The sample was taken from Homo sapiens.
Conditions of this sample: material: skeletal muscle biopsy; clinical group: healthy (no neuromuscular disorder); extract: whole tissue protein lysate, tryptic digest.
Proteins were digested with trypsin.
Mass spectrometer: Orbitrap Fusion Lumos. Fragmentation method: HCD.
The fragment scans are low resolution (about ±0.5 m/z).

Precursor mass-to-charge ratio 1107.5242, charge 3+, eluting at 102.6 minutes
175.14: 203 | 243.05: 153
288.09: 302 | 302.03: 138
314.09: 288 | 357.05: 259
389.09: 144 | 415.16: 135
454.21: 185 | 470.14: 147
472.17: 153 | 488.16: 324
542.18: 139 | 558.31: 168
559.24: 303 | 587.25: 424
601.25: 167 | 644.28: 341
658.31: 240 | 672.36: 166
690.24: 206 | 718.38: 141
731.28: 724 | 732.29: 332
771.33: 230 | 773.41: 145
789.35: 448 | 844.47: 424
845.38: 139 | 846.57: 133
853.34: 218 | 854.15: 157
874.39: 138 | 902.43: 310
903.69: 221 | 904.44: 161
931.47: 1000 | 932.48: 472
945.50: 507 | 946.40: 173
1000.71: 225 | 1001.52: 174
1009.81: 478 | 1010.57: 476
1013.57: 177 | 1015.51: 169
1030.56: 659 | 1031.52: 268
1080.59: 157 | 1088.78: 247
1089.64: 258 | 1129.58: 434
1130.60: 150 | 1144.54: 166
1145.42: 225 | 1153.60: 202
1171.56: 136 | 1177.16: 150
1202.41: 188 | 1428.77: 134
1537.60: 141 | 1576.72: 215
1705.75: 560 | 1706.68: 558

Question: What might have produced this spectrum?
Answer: MGVEAVMALLEGTPDTPAC[+305.0682]VVSLSGNQAVR
Certainty: 0.90
Other candidates: none

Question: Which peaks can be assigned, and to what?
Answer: y(1) (175.14) | y(6) (644.28) | y(7) (731.28) | y(8) (844.47) | y(9) (931.47) | y(10) (1030.56) | y(11) (1129.58) | y(12) (1537.60) | y(14) (1705.75) | y(14)^2+ (853.34) | y(17)^2+ (1009.81) | y(19)^2+ (1088.78) | y(20)^2+ (1153.60) | b(3) (288.09) | b(5) (488.16) | b(7) (718.38) | b(8) (789.35) | b(9) (902.43) | b(10) (1015.51) | b(11) (1144.54) | b(12)^2+ (601.25) | y(10)-NH3 (1013.57) | b(5)-H2O (470.14) | b(8)-H2O (771.33) | a(6) (559.24) | a(7) (690.24) | a(9) (874.39) | y(5) or b(6) (587.25) | y(7) M+1 (732.29) | y(8) M+1 (845.38) | y(9) M+1 (932.48) | y(10) M+1 (1031.52) | y(11) M+1 (1130.60) | y(14) M+1 (1706.68)

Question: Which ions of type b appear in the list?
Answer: b3, b5, b7, b8, b9, b10, b11 and b12.